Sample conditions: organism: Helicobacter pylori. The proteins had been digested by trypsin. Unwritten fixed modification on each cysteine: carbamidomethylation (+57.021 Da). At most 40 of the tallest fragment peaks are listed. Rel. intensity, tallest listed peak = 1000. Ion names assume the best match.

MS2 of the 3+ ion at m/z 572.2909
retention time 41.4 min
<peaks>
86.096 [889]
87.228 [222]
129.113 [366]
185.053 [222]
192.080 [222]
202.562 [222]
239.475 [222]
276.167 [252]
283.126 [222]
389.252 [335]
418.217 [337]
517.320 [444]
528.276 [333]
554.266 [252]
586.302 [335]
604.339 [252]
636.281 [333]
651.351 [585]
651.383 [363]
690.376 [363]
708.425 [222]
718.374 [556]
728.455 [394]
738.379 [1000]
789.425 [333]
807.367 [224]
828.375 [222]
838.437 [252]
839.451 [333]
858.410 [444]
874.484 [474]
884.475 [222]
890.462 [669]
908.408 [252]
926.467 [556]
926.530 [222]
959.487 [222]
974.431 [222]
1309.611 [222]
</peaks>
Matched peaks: 276.167 = y2 +TR | 389.252 = y3 +I | 651.351 = y5 +FD | 738.379 = y6 +S | 926.467 = y8 +ST | 418.217 = b4 | 718.374 = b7 +VSN | 586.302 = b6-H2O | 858.410 = b9-H2O | 959.487 = b10-H2O | 129.113 = a1 | 86.096 = L/I immonium
Proposed sequence: RFGGVSNASTSFDITR
Reliability: tentative
Not ruled out: RFGGVSNASTSFDLTR [tentative]
I/L variants: identical fragment masses.
Measured neutral mass: 1713.851 Da